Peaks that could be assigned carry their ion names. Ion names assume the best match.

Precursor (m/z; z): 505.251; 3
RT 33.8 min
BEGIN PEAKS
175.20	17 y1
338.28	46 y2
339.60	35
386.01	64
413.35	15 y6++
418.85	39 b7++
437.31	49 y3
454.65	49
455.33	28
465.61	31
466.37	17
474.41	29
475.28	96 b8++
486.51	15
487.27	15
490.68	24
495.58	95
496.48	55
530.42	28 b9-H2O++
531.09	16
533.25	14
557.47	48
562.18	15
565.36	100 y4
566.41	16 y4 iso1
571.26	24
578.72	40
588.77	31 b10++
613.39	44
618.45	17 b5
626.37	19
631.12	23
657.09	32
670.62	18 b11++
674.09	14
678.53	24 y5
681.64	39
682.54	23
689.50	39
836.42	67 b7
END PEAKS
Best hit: HTYSEAFLQVYR
Estimated confidence: near certain
Chemical formula: C70H100N18O20 | Theoretical neutral mass: 1512.7361 Da | Intensity explained: 40% | Cleavages seen: 7 of 11 | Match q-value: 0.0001 | Taxon: Trypanosoma brucei | Precursor neutral mass: 1512.731 Da | Order taken from the database: H1-E5

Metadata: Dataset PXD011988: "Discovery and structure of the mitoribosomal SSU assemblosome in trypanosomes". The sample derives from Trypanosoma brucei brucei TREU927. Experimental condition: strain: TREU927; material: affinity-purified mitoribosomal small subunit assembly intermediate. Digestion enzyme: trypsin. Which instrument? LTQ Orbitrap Elite. Fragment masses are of low resolution, good to about 0.5 m/z.